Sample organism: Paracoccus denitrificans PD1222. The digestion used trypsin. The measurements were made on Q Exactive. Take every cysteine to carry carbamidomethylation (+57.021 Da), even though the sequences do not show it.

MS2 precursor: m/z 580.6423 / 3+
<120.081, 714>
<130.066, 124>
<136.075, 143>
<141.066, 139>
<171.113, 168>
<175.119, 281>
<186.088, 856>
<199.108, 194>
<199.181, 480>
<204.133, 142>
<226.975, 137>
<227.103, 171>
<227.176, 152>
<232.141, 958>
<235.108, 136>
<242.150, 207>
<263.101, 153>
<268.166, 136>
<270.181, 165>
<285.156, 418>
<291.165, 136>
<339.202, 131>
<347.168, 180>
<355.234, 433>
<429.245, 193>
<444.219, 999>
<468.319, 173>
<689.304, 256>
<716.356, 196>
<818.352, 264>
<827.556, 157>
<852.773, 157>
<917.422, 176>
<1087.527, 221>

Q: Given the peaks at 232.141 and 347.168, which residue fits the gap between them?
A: Gap 115.027: aspartate (D), residue mass 115.027.

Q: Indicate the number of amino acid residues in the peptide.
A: Its length is 17 residues.

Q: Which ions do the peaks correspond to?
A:
175.119: y1 +R
232.141: y2 +G
347.168: y3 +D
444.219: y4 +P
689.304: y6 +NM
818.352: y7 +E
917.422: y8 +V
1087.527: y10 +GL
186.088: b2 +AN
285.156: b3 +V
171.113: int GL
270.181: int VGL

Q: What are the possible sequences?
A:
* ANVVGLVGLVENMPDGR (0.99)

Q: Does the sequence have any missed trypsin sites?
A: No missed cleavages.

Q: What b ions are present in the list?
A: b2 and b3.

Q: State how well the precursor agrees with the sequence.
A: The calculated m/z comes out at 580.6418, for an error of +0.8 ppm.